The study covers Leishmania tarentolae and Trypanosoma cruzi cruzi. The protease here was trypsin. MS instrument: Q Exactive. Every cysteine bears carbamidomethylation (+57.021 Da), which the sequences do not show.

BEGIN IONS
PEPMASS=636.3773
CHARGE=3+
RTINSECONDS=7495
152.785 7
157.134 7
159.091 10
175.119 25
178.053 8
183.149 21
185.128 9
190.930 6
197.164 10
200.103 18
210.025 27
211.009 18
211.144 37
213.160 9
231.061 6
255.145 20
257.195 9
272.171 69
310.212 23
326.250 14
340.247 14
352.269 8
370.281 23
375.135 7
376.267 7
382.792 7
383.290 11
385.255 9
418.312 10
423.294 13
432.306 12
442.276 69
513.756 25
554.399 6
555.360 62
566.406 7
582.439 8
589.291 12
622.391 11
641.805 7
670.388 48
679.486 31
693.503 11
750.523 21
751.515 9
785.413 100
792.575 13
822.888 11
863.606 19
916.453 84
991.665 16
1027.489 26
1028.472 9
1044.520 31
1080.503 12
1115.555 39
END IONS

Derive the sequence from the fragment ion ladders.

The uncharged mass of the precursor at m/z 636.3773 (3+) is 1906.110 Da.

y series | from C-terminus | start H2O + H+ (19.018):
y1 175.119: +156.101 = R
y2 272.171: +97.052 = P
y3 385.255: +113.084 = L/I
y4 442.276: +57.021 = G
y5 555.360: +113.084 = L/I
y6 670.388: +115.028 = D
y7 785.413: +115.025 = D
y8 916.453: +131.040 = M
y9 1044.520: +128.067 = Q
y10 1115.555: +71.035 = A
Last y ion to MH+: 791.56 = an unread stretch

b series, N-terminal end first, starting from the mass of a proton (1.007):
b2 257.195: +256.188 = perhaps K + K
b3 370.281: +113.086 = L/I
b(n) 679.486: +309.205 = an unread stretch
b(n) 792.575: +113.089 = L/I
b(n) 863.606: +71.031 = A
b(n) 991.665: +128.059 = Q

The steps fix {256.188}L{309.205}LAQMDDLGLPR, where a mass stands for residues that they leave open. Read L as L or I.

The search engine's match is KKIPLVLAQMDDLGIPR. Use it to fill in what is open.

KK weighs 256.190, for the gap of 256.188.
PLV weighs 309.205, for the gap of 309.205.
The peptide's calculated mass is 1906.107 Da.

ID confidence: 99%
Peaks accounted for:
157.134 int. LA-CO
175.119 y1
183.149 int. IP-CO
185.128 int. LA
200.103 int. AQ
211.144 int. IP
213.160 int. LV
231.061 int. DD
255.145 y2-NH3
257.195 b2
272.171 y2
310.212 int. PLV
340.247 b6(2+)
352.269 b3-H2O
370.281 b3
375.135 int. QMD
385.255 y3
423.294 int. IPLV
432.306 b8(2+)
442.276 y4
513.756 y9-H2O(2+)
555.360 y5
622.391 int. PLVLAQ
670.388 y6
679.486 b6
785.413 y7
792.575 b7
863.606 b8
916.453 y8
991.665 b9
1027.489 y9-NH3
1044.520 y9
1115.555 y10